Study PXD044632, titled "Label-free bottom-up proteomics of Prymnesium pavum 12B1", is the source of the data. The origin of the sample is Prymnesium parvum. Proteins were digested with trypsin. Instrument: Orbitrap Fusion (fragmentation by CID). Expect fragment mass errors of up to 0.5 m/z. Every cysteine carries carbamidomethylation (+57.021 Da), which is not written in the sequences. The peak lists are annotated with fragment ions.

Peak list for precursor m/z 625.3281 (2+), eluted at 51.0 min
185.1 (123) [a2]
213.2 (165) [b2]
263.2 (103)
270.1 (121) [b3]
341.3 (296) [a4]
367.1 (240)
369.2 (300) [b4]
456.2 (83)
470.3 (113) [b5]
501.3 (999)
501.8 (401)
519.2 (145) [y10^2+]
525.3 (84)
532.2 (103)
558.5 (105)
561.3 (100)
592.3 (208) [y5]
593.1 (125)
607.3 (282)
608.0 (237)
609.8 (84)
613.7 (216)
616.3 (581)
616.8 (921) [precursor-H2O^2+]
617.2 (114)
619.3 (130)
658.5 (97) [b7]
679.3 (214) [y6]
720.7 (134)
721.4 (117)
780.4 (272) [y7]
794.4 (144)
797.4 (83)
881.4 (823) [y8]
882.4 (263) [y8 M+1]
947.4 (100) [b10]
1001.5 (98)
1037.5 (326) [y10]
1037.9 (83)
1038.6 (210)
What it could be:
#1 LVGVTTSGMTQR (very strong)
Modifications: none; Elemental formula: C51H92N16O18S; Matched intensity: 48%; Bonds covered: 7 of 11; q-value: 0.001; Residues the ladder does not order: L1-V2, G8-T10, Q11-R12